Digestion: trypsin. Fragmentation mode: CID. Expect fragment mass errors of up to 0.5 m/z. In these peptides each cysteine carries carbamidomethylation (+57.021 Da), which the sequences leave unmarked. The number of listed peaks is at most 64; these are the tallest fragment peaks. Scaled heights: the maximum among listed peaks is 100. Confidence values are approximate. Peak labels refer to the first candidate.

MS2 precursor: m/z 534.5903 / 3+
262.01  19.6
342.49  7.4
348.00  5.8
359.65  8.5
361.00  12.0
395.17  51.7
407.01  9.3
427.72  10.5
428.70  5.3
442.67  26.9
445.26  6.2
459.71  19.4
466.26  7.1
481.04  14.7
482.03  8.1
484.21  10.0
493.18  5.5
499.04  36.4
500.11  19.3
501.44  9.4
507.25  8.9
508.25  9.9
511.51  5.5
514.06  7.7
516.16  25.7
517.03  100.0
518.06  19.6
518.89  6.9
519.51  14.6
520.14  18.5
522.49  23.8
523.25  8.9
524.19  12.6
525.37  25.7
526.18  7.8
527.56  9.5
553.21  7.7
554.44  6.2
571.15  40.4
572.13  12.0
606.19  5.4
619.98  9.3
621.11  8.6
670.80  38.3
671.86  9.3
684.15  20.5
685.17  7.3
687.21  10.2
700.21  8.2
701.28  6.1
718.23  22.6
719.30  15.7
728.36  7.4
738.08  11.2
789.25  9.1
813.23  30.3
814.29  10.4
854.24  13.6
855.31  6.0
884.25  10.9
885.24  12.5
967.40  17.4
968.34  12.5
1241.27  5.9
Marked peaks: 262.01 = y2+, 361.00 = y3+, 524.19 = y4+, 684.15 = y5+, 342.49 = y5++, 813.23 = y6+, 407.01 = y6++, 884.25 = y7+, 442.67 = y7++, 516.16 = y8++, 687.21 = y12++, 571.15 = b6+, 718.23 = b7+, 359.65 = b7++, 789.25 = b8+, 395.17 = b8++, 459.71 = b9++, 670.80 = b12++, 728.36 = b13++, 553.21 = b6-H2O+, 700.21 = b7-H2O+, 572.13 = b6+ isotope, 685.17 = y5+ isotope, 814.29 = y6+ isotope
Peptide matches:
* VESLAAFAECYVDK - 99%
Modified residues: only the fixed ones; Molecular formula: C71H108N16O24S; Share of listed intensity explained: 44%; Bonds covered: 9 of 13; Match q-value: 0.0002; Observed mass: 1600.749 Da